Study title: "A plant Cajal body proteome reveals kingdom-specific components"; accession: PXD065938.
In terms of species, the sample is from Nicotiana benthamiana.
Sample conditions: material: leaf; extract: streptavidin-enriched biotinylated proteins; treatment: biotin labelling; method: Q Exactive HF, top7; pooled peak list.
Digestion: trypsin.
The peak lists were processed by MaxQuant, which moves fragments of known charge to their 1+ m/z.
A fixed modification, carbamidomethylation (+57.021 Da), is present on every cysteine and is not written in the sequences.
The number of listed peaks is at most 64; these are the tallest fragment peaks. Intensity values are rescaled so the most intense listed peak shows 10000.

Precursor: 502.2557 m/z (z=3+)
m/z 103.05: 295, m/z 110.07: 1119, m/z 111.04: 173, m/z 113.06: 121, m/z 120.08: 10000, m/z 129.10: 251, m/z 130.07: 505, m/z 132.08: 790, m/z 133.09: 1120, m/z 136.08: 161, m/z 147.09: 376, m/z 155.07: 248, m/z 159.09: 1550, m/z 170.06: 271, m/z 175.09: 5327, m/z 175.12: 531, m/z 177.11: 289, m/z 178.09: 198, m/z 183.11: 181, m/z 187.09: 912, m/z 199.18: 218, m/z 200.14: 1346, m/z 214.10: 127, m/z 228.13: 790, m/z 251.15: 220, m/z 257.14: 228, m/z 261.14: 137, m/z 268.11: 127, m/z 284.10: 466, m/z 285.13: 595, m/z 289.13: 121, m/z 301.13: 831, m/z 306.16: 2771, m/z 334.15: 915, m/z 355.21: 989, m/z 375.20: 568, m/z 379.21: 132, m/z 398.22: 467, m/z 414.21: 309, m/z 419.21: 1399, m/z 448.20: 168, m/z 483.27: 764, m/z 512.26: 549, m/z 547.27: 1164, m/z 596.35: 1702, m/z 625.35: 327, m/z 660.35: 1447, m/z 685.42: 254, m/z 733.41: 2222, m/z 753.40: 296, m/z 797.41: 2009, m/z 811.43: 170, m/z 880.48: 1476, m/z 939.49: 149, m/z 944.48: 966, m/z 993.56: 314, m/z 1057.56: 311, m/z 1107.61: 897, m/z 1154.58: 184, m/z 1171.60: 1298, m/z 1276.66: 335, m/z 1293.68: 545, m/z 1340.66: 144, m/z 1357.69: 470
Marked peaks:
mz,ion
120.08,F immonium
306.16,a2
733.41,y6-CH4SO
797.41,y6
596.35,y5-CH4SO
159.09,W immonium
880.48,y7-CH4SO
660.35,y5
419.21,y3
200.14,NL-CO internal
1171.60,y9
547.27,y4
110.07,H immonium
355.21,y3-CH4SO
944.48,y7
334.15,b2
1107.61,y9-CH4SO
301.13,WN internal
228.13,NL internal
483.27,y4-CH4SO
285.13,FH internal
375.20,NLF internal
512.26,NLFH internal
1293.68,y10-CH4SO
175.12,y1
1357.69,y10
398.22,LFH internal
993.56,y8-CH4SO
1057.56,y8
414.21,WNL internal
257.14,FH-CO internal
251.15,HL internal
1154.58,y9-NH3
448.20,b3
1340.66,y10-NH3
379.21,HLQ internal
Plausible peptides:
1. FWNLFHLQPM(+15.99)R (confidence 0.98)
Modifications: oxidation on M10; Calculated mass: 1503.7445 Da; Mass error: +0.5 ppm; Share of listed intensity explained: 75%; Backbone bonds with an ion: 9 of 10; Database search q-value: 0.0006